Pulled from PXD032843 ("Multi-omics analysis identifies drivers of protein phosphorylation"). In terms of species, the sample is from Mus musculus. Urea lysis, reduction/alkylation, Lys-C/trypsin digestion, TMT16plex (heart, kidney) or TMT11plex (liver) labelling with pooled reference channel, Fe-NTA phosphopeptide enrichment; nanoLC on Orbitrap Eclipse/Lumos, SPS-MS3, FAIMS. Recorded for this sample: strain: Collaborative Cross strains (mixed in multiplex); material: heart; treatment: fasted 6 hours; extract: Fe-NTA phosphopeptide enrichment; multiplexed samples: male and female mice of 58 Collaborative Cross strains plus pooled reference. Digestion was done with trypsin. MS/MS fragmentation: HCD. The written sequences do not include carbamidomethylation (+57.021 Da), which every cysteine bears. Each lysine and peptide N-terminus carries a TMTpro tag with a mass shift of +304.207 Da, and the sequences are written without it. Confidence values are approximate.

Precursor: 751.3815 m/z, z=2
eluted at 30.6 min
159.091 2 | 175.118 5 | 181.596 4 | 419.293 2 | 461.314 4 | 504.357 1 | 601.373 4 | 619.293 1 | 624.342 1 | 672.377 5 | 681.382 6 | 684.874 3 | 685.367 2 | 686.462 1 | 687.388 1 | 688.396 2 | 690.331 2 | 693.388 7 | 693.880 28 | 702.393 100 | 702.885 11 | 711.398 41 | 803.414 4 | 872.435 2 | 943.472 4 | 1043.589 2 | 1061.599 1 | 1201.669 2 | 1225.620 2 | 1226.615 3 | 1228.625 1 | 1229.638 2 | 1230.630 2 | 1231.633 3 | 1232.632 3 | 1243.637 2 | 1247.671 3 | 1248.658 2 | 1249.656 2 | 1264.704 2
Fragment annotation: 175.118 y1 | 619.293 y5 | 690.331 y6 | 803.414 y7 | 461.314 b1 | 872.435 y8-H3PO4 | 943.472 y9-H3PO4 | 601.373 b3-H3PO4 | 1043.589 b8-H3PO4 | 504.357 a2 | 702.393 parent-H3PO4^2+ | 159.091 imm. W
Candidate peptides:
  RAS[+79.9663]LASGNWR (confidence 99%)
Chemical formula: C55[13C]7H102N19[15N]2O20P; Calculated mass: 1500.7523 Da; Bonds covered: 5 of 9; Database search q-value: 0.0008; Protein: Melanoma-associated antigen D1 (Maged1, Q9QYH6); Species: Mus musculus